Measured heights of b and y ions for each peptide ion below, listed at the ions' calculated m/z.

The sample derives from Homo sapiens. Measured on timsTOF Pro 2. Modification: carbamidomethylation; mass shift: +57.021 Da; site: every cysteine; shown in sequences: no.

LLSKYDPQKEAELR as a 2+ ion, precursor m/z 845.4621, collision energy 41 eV
ion at 288.203, 1000 y2
ion at 970.532, 516 y8
ion at 1248.622, 474 y10
ion at 605.366, 423 b5
ion at 745.420, 423 y6
ion at 488.283, 392 y4
ion at 227.175, 381 b2
ion at 1463.749, 330 y12
ion at 442.302, 320 b4
ion at 1402.721, 299 b12
ion at 1085.559, 289 y9
ion at 1202.642, 258 b10
ion at 314.207, 247 b3
ion at 720.393, 237 b6
ion at 617.325, 113 y5

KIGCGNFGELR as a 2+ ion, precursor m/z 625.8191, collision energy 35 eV
ion at 735.378, 1000 y6
ion at 1009.452, 860 y9
ion at 1122.536, 558 y10
ion at 952.431, 512 y8
ion at 792.400, 256 y7
ion at 963.435, 256 b9

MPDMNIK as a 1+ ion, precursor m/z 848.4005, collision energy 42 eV
ion at 589.211, 1000 b5
ion at 344.127, 950 b3
ion at 505.280, 688 y4
ion at 702.295, 663 b6
ion at 620.307, 625 y5
ion at 717.360, 438 y6
ion at 260.197, 425 y2
ion at 374.240, 350 y3
ion at 475.168, 137 b4

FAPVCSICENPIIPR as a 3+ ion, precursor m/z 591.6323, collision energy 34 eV
ion at 298.200, 1000 y5²⁺
ion at 662.297, 974 b6
ion at 272.172, 744 y2
ion at 709.436, 718 y6
ion at 498.340, 590 y4
ion at 595.393, 513 y5
ion at 385.256, 385 y3

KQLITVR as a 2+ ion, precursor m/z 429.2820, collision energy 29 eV
ion at 729.462, 1000 y6
ion at 601.403, 947 y5
ion at 257.161, 451 b2
ion at 375.235, 384 y3
ion at 488.319, 248 y4
ion at 483.329, 158 b4

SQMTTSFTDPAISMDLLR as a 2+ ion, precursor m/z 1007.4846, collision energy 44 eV
ion at 347.138, 1000 b3
ion at 1015.560, 879 y9
ion at 216.098, 723 b2
ion at 448.186, 639 b4
ion at 734.387, 639 y6
ion at 999.409, 626 b9
ion at 549.234, 614 b5
ion at 1280.583, 614 b12
ion at 1378.703, 518 y12
ion at 1130.587, 410 y10
ion at 1465.736, 301 y13
ion at 847.471, 289 y7
ion at 401.287, 277 y3
ion at 1667.831, 277 y15
ion at 1231.635, 241 y11
ion at 288.203, 169 y2
ion at 783.334, 133 b7
ion at 1566.783, 133 y14
ion at 647.354, 120 y5
ion at 884.382, 120 b8

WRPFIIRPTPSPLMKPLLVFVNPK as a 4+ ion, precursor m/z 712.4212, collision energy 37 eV
ion at 911.021, 1000 b15²⁺
ion at 1026.635, 895 y9
ion at 1351.763, 895 b11
ion at 1016.090, 821 b17²⁺
ion at 485.293, 705 b7²⁺
ion at 587.309, 579 b4
ion at 440.240, 558 b3
ion at 781.454, 526 b13²⁺
ion at 358.208, 505 y3
ion at 577.868, 484 y10²⁺
ion at 604.345, 484 y5
ion at 929.582, 484 y8
ion at 513.821, 453 y9²⁺
ion at 703.414, 442 y6
ion at 343.188, 284 b2
ion at 1017.600, 274 y18²⁺
ion at 676.385, 242 b11²⁺
ion at 846.974, 158 b14²⁺
ion at 816.498, 137 y7
ion at 457.277, 105 y4
ion at 584.343, 105 b9²⁺

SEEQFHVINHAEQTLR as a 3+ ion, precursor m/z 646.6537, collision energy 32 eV
ion at 427.728, 1000 y7²⁺
ion at 711.326, 984 b12²⁺
ion at 484.749, 919 y8²⁺
ion at 796.918, 855 y13²⁺
ion at 659.355, 807 y11²⁺
ion at 429.193, 726 b7²⁺
ion at 854.448, 709 y7
ion at 621.251, 629 b5
ion at 1180.643, 484 y10
ion at 646.805, 403 b11²⁺
ion at 517.309, 387 y4
ion at 646.352, 387 y5
ion at 717.389, 387 y6
ion at 970.463, 387 b8
ion at 590.825, 339 y10²⁺
ion at 474.183, 177 b4
ion at 732.889, 177 y12²⁺
ion at 968.491, 177 y8
ion at 758.310, 161 b6
ion at 861.440, 161 y14²⁺

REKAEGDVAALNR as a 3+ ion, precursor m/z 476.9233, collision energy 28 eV
ion at 786.374, 1000 b7
ion at 758.416, 964 y7
ion at 473.283, 952 y4
ion at 544.320, 614 y5
ion at 643.389, 554 y6
ion at 485.283, 398 b4
ion at 671.347, 301 b6
ion at 402.246, 277 y3
ion at 393.691, 145 b7²⁺

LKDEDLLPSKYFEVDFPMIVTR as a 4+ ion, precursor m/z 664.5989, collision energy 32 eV
ion at 488.319, 1000 y4
ion at 789.906, 989 b13²⁺
ion at 714.367, 889 b6
ion at 375.235, 800 y3
ion at 827.451, 600 b7
ion at 896.954, 589 b15²⁺
ion at 970.488, 556 b16²⁺
ion at 619.360, 522 y5
ion at 358.710, 489 y6²⁺
ion at 716.412, 355 y6
ion at 1353.687, 355 y11
ion at 971.511, 311 y16²⁺
ion at 863.481, 144 y7
ion at 601.283, 111 b5
ion at 1077.576, 111 y9
ion at 1139.631, 111 b10

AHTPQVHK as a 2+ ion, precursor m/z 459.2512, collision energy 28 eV
ion at 284.172, 1000 y2
ion at 608.352, 730 y5
ion at 535.262, 626 b5
ion at 310.151, 574 b3
ion at 209.103, 513 b2
ion at 709.399, 426 y6
ion at 511.299, 374 y4
ion at 383.240, 244 y3
ion at 634.331, 96 b6
ion at 771.390, 96 b7
ion at 846.458, 96 y7

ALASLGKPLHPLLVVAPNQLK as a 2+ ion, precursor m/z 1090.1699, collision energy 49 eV
ion at 769.457, 1000 y7
ion at 988.594, 896 b10
ion at 1311.815, 896 b13
ion at 641.398, 702 b7
ion at 1509.952, 642 b15
ion at 670.388, 448 y6
ion at 599.351, 433 y5
ion at 456.282, 403 b5
ion at 1191.746, 373 y11
ion at 1538.942, 179 y14
ion at 851.535, 164 b9

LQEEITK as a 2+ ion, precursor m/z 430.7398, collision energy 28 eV
ion at 361.245, 1000 y3
ion at 500.235, 708 b4
ion at 619.330, 671 y5
ion at 490.287, 634 y4
ion at 714.367, 573 b6
ion at 747.388, 561 y6
ion at 248.160, 463 y2
ion at 371.193, 122 b3